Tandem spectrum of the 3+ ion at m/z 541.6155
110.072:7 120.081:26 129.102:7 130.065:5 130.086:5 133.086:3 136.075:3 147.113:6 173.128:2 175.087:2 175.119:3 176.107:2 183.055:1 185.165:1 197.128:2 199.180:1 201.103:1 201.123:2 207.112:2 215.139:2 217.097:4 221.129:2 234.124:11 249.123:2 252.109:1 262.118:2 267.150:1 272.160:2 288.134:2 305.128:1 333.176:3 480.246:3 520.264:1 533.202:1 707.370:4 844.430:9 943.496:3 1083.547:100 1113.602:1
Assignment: NFFTGLVHNIFGEK (confident, 99%)
Modified residues: none
Formula: C77H111N19O20
Calculated monoisotopic mass: 1621.8253 Da
Share of listed intensity explained: 38%
Backbone bonds with an ion: 8 of 13
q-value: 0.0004
Stretches of unproven order: N1-F2, F3-T4, G5-L6, N9-I10, G12-E13
Peak assignments:
147.113: y1 +K
333.176: y3 +GE
480.246: y4 +F
707.370: y6 +NI
844.430: y7 +H
943.496: y8 +V
1113.602: y10 +GL
262.118: b2 +NF
129.102: y1-H2O
130.086: y1-NH3
234.124: a2
272.160: internal TGL
110.072: immonium H
120.081: immonium F

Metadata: The study covers Spodoptera frugiperda and Trichoplusia ni. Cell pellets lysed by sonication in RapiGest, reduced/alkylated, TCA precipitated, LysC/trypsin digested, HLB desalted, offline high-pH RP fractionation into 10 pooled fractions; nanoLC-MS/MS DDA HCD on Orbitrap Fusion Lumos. Sample details: strain: Sf21; material: cells; extract: tryptic peptides, high pH reversed-phase prefractionated; method: MaxQuant Andromeda peak list, HCD FTMS. Digestion protease: trypsin. Charge deconvolution was applied to those fragments whose charge was readable.